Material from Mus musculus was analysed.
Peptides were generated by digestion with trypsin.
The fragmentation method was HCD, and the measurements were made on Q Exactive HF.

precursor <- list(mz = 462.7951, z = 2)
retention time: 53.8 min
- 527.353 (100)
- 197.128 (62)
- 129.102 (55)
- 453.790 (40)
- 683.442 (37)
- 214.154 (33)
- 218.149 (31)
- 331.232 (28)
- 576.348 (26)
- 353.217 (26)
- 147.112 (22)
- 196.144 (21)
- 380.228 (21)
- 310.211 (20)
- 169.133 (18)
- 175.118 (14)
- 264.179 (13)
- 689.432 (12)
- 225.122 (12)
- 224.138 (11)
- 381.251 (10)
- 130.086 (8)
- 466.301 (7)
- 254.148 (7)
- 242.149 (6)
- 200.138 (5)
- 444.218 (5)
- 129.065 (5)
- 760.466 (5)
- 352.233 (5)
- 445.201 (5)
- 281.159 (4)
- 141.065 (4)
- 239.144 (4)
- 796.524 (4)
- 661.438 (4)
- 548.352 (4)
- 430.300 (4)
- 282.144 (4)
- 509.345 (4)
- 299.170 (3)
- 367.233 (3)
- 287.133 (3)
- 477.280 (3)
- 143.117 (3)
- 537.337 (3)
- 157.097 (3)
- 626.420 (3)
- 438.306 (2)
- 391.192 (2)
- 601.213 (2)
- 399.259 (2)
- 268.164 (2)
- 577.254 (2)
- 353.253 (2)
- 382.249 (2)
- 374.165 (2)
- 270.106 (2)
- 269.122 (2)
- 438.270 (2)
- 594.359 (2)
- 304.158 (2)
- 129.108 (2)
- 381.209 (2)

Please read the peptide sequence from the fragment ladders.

Neutral mass 923.576 Da (precursor m/z 462.7951, 2+).

In the y series, reading runs from the C-terminus and begins at water plus a proton (19.018):
y1 147.112: +128.094 = K
y2 218.149: +71.037 = A
y3 331.232: +113.083 = L/I
y4 430.300: +99.068 = V
y5 527.353: +97.053 = P
y6 626.420: +99.067 = V
y7 683.442: +57.022 = G
y8 796.524: +113.082 = L/I
Last y ion to whole peptide (MH+): 128.06 = Q

Start at 1.007 (a proton) and follow the b series from the N-terminus:
b2 242.149: +241.142 = perhaps L/I + Q (order unknown)
b3 299.170: +57.021 = G
b? 594.359: +295.189 = a gap (residues unknown)
The gap from the last b ion to the whole peptide (MH+, less water) is 312.21, which corresponds to maybe R + R

The matching peptide is QLGVPVIAK; 923.580 Da is its calculated mass. Note that the steps do not separate L from I.

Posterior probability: 0.99
Peak annotations: y1-18 at 129.102 | y1-17 at 130.086 | y1 at 147.112 | internal GV at 157.097 | internal VP-28 at 169.133 | internal VP at 197.128 | y2-18 at 200.138 | a2 at 214.154 | y2 at 218.149 | b2-18 at 224.138 | b2-17 at 225.122 | b2 at 242.149 | internal GVP at 254.148 | y5(2+) at 264.179 | b3-18 at 281.159 | b3-17 at 282.144 | b3 at 299.170 | internal PVI at 310.211 | y3 at 331.232 | internal GVPV at 353.217 | internal LGVP at 367.233 | b4-18 at 380.228 | b4-17 at 381.209 | internal PVIA at 381.251 | y4 at 430.300 | prec-18(2+) at 453.790 | b5-18 at 477.280 | y5 at 527.353 | b6-18 at 576.348 | b6 at 594.359 | y6 at 626.420 | y7 at 683.442 | b7-18 at 689.432 | b8-18 at 760.466 | y8 at 796.524